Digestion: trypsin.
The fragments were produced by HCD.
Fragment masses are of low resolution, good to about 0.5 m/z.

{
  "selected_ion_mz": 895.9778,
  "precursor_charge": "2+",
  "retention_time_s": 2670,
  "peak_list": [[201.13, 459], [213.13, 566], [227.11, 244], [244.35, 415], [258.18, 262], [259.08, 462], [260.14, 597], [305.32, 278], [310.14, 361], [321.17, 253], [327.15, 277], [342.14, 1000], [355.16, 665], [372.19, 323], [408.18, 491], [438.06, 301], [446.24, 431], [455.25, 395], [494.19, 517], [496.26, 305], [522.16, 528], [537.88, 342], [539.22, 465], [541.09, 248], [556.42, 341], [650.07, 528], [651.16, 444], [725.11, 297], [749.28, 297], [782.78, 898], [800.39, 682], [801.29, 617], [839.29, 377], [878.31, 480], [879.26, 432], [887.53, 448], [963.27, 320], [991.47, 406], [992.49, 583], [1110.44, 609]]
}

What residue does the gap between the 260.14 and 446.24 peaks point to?
The residue mass of tryptophan (W) is 186.08, which matches the gap of 186.10.

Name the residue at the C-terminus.
Lysine (K).

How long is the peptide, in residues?
It contains 15 residues.

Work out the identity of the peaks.
260.14: y2
446.24: y3
800.39: y6
213.13: b2
522.16: b5
749.28: b7
878.31: b8
991.47: b9
496.26: b9(2+)
310.14: b3-H2O
494.19: a5

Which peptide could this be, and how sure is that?
IVDGHQVELPEQWLK - almost certain